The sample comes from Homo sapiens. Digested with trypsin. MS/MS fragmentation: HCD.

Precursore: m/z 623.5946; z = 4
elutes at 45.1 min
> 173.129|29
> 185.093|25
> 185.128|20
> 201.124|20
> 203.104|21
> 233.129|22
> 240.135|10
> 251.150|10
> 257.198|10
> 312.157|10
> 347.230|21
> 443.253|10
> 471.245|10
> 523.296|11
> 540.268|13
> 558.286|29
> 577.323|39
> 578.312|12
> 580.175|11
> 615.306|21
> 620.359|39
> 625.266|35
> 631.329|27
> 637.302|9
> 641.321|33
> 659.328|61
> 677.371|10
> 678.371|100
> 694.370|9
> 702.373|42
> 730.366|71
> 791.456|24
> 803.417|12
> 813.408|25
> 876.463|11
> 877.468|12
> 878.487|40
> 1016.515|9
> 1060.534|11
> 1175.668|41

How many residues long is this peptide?
Number of residues: 23.

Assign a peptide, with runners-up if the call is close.
RWGASTATTQKKPSISITTESLK, 99%

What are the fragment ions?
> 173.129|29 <SI-28 internal>
> 185.093|25 <PS internal>
> 185.128|20 <?>
> 201.124|20 <SI internal>
> 203.104|21 <TT internal>
> 233.129|22 <?>
> 240.135|10 <?>
> 251.150|10 <?>
> 257.198|10 <KK internal>
> 312.157|10 <?>
> 347.230|21 <y3>
> 443.253|10 <a4>
> 471.245|10 <b4>
> 523.296|11 <?>
> 540.268|13 <b5-18>
> 558.286|29 <b5>
> 577.323|39 <y5>
> 578.312|12 <?>
> 580.175|11 <?>
> 615.306|21 <?>
> 620.359|39 <?>
> 625.266|35 <?>
> 631.329|27 <?>
> 637.302|9 <?>
> 641.321|33 <b6-18>
> 659.328|61 <b6>
> 677.371|10 <?>
> 678.371|100 <y6>
> 694.370|9 <?>
> 702.373|42 <a7>
> 730.366|71 <b7>
> 791.456|24 <y7>
> 803.417|12 <?>
> 813.408|25 <b8-18>
> 876.463|11 <?>
> 877.468|12 <?>
> 878.487|40 <y8>
> 1016.515|9 <?>
> 1060.534|11 <b10>
> 1175.668|41 <y11>

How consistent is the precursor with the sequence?
The error is +2.0 ppm, given a calculated m/z of 623.5933.

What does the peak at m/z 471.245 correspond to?
Ion: b4. m/z: 471.245. Corresponds to the first 4 residues (RWGA), charge 1+.

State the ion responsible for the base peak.
Peak at m/z 678.371, assigned y6: the last 6 residues (TTESLK), charge 1+.